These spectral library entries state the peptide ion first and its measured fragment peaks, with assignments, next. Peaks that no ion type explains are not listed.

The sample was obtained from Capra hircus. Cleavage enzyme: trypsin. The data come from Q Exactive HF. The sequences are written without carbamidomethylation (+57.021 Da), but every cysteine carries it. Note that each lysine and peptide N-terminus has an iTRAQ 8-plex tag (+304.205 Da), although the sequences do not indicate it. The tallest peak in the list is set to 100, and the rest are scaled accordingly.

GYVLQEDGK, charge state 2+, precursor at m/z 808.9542
-----
peak(136.076, 7) (imm. Y);
peak(242.149, 7) (LQ internal);
peak(305.210, 15) (whole tag);
peak(362.229, 66) (b1);
peak(451.316, 10) (y1);
peak(497.297, 57) (a2);
peak(508.334, 53) (y2);
peak(525.292, 100) (b2);
peak(596.369, 31) (a3);
peak(623.365, 13) (y3);
peak(624.360, 77) (b3);
peak(709.453, 7) (a4);
peak(737.442, 42) (b4);
peak(752.401, 11) (y4);
peak(865.505, 20) (b5);
peak(880.475, 6) (y5);
peak(993.546, 13) (y6);
peak(1109.573, 11) (b7)
-----
Match probability: 0.99

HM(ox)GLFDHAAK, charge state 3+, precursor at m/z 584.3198
-----
peak(110.071, 100) (imm. H);
peak(209.104, 8) (HA internal);
peak(221.636, 6) (b1^2);
peak(225.099, 8) (DH-28 internal);
peak(253.094, 6) (DH internal);
peak(295.156, 7) (b2^2);
peak(305.209, 9) (whole tag);
peak(323.666, 11) (b3^2);
peak(365.726, 6) (y4^2);
peak(414.275, 14) (a1);
peak(442.269, 19) (b1);
peak(451.315, 18) (y1);
peak(511.253, 6) (b6^2);
peak(522.351, 22) (y2);
peak(525.305, 7) (b2-64);
peak(593.387, 19) (y3);
peak(695.410, 5) (b4-64);
peak(730.448, 6) (y4);
peak(957.506, 19) (b6-64);
peak(1021.495, 6) (b6)
-----
Match probability: 0.99